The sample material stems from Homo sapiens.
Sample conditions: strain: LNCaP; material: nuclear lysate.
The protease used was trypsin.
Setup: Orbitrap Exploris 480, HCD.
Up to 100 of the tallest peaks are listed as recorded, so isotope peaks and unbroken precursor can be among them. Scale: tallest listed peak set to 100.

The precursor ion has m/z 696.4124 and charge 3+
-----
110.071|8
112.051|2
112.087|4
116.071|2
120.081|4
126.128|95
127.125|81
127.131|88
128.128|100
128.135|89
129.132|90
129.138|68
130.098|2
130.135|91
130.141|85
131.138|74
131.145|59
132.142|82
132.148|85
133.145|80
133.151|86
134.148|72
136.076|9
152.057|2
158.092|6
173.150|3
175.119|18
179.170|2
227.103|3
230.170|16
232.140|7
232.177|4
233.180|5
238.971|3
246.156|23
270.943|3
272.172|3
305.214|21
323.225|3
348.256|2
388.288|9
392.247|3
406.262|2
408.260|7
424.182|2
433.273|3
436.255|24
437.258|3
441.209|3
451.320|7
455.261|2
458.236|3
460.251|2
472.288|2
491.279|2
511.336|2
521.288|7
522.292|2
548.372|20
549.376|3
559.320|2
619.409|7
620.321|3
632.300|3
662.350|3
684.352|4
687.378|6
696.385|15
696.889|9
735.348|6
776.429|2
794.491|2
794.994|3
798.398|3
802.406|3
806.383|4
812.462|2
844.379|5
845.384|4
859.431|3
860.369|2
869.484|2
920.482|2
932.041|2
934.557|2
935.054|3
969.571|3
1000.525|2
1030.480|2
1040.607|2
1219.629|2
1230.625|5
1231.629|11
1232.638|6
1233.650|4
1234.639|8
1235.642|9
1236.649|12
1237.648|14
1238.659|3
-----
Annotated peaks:
y1: 451.320
y2: 548.372
y3: 619.409
b1: 436.255
b3: 662.350
b5-CH4SO: 859.431
a1: 408.260
cleaved tag: 305.214
tag reporter: 126.128
tag reporter: 127.125
tag reporter: 127.131
tag reporter: 128.128
tag reporter: 128.135
tag reporter: 129.132
tag reporter: 129.138
tag reporter: 130.135
tag reporter: 130.141
tag reporter: 131.138
tag reporter: 131.145
tag reporter: 132.142
tag reporter: 132.148
tag reporter: 133.145
tag reporter: 133.151
tag reporter: 134.148
b1 M+1: 437.258
y2 M+1: 549.376
ID: (+304.21)-MPEM(+15.99)NIK(+304.21)APK(+304.21)
How sure: 99%
Mods: a TMTpro tag on the N-terminus, oxidation on M4, a TMTpro tag on K7 and a TMTpro tag on K10
Explained intensity: 80%
Protein: Neuroblast differentiation-associated protein AHNAK (AHNAK, Q09666)
Precursor neutral mass: 2086.215 Da
Order not shown by the fragments: P2-E3, M4-K7